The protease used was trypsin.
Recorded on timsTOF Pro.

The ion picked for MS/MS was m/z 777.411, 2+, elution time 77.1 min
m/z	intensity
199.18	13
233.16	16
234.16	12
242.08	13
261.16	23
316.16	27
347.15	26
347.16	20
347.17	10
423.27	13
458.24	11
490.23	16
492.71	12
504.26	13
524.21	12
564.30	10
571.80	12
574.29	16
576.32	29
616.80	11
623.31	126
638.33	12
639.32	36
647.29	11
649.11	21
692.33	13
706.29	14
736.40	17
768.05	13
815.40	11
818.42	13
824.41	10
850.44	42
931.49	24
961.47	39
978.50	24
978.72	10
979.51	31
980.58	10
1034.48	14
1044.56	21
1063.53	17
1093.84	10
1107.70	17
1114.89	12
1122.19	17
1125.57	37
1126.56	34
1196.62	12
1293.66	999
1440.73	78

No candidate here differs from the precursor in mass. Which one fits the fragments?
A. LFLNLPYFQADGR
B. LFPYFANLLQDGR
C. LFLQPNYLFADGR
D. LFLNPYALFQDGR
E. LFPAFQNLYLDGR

Option E: LFPAFQNLYLDGR. Matched b and y ions by option: 5 for A, 5 for B, 4 for C, 4 for D and 13 for E.

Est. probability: 0.99
Labelled peaks: a(2) at 233.16, b(2) at 261.16, int. FPA at 316.16, y(3) at 347.16, int. AFQ at 347.17, b(5) at 576.32, y(5) at 623.31, y(11)-H2O²⁺ at 638.33, y(6) at 736.40, b(7) at 818.42, y(7) at 850.44, b(8) at 931.49, y(8)-NH3 at 961.47, y(8) at 978.50, y(9) at 1125.57, y(10) at 1196.62, y(11) at 1293.66, y(12) at 1440.73